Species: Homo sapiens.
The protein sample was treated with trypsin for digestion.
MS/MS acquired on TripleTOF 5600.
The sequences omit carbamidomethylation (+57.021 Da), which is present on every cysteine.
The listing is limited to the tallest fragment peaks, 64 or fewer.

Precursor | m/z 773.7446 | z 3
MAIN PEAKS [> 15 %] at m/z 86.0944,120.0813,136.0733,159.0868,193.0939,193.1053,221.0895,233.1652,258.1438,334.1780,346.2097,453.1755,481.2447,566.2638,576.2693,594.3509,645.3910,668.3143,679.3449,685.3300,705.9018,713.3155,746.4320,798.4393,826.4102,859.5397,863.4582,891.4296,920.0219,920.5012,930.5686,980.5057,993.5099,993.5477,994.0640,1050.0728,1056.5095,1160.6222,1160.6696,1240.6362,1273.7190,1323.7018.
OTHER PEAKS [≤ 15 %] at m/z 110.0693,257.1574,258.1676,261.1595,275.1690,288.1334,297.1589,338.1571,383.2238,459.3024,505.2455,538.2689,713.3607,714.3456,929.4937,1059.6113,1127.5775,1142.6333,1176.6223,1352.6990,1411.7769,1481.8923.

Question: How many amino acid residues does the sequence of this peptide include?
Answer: The peptide has 20 residues.

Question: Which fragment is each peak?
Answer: {"y2 +QK": 275.1690, "y3 +A": 346.2097, "y6 +TWL": 746.4320, "y10": 1160.6222, "y11 +I": 1273.7190, "y12(2+) +H": 705.9018, "y15(2+) +DEA": 863.4582, "y17(2+) +FI": 993.5099, "y18(2+) +I": 1050.0728, "b2 +GY": 221.0895, "b3 +I": 334.1780, "b4 +F": 481.2447, "y2-NH3": 258.1438, "y10-H2O": 1142.6333, "b8-H2O": 891.4296, "a2": 193.0939, "IF-CO internal": 233.1652, "IF internal": 261.1595, "TW internal": 288.1334, "DEAH internal": 453.1755, "immonium L/I": 86.0944, "immonium H": 110.0693, "immonium F": 120.0813, "immonium Y": 136.0733}

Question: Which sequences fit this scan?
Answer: GYIFIDEAHITEALTWLAQK, very strong

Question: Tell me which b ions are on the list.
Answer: b2, b3 and b4.